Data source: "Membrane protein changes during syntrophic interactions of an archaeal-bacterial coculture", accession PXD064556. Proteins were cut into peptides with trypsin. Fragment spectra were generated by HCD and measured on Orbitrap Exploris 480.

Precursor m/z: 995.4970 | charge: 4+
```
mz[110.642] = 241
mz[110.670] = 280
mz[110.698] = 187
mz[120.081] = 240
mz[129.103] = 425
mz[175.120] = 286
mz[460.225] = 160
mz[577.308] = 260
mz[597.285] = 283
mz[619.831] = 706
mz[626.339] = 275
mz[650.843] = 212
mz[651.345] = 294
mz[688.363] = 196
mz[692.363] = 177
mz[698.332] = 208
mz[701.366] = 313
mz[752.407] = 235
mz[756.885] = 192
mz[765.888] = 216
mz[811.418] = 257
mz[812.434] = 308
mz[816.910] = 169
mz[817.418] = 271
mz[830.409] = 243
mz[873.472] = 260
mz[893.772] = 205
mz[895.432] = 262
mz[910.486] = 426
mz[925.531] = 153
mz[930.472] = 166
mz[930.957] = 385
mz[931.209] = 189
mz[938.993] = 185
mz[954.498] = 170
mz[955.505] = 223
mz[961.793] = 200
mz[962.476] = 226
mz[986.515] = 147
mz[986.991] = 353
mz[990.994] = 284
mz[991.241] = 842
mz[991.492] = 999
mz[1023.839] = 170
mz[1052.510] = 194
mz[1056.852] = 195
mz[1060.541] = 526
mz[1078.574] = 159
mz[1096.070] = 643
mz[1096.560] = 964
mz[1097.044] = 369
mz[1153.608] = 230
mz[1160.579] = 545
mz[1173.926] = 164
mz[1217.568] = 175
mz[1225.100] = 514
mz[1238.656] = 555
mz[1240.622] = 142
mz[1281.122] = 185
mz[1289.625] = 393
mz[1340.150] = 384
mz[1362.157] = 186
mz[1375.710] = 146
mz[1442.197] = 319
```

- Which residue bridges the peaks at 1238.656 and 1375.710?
  Spacing 137.054 -> histidine (H), residue mass 137.059.

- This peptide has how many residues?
  It contains 35 residues.

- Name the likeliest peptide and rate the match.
  MKAEHTLVSVGFTEEEAENMLEKHPSELSVGEKHR
Posterior probability: 99%
Other contenders: none in contention

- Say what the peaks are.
  imm(F) (120.081) | y1 (175.120) | b4 (460.225) | b11++ (577.308) | b5 (597.285) | y11++ (619.831) | y5 (626.339) | b12++ (650.843) | b12++ M+1 (651.345) | y12++ (688.363) | b13-H2O++ (692.363) | b6 (698.332) | b13++ (701.366) | y13++ (752.407) | b14-H2O++ (756.885) | b14++ (765.888) | b7 (811.418) | y7 (812.434) | b15++ (830.409) | y15++ (873.472) | y23+++ (893.772) | b8 (910.486) | y8 (925.531) | y16-NH3++ (930.472) | y16++ (938.993) | y25+++ (961.793) | parent-H2O++++ (990.994) | parent-NH3++++ (991.241) | parent-NH3++++ M+1 (991.492) | y27+++ (1023.839) | y28+++ (1056.852) | y18++ (1060.541) | b10-H2O (1078.574) | b11 (1153.608) | y20++ (1160.579) | y31+++ (1173.926) | y21++ (1225.100) | y11 (1238.656) | y33+++ (1240.622) | y22-NH3++ (1281.122) | y22++ (1289.625) | y23++ (1340.150) | b24-H2O++ (1362.157) | y12 (1375.710) | y25++ (1442.197)

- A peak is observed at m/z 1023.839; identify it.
  mz=1023.839; ion=y27+++; description=the last 27 residues (SVGFTEEEAENMLEKHPSELSVGEKHR), charge 3+

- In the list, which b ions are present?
  b4, b5, b6, b7, b8, b11, b12, b13, b14 and b15.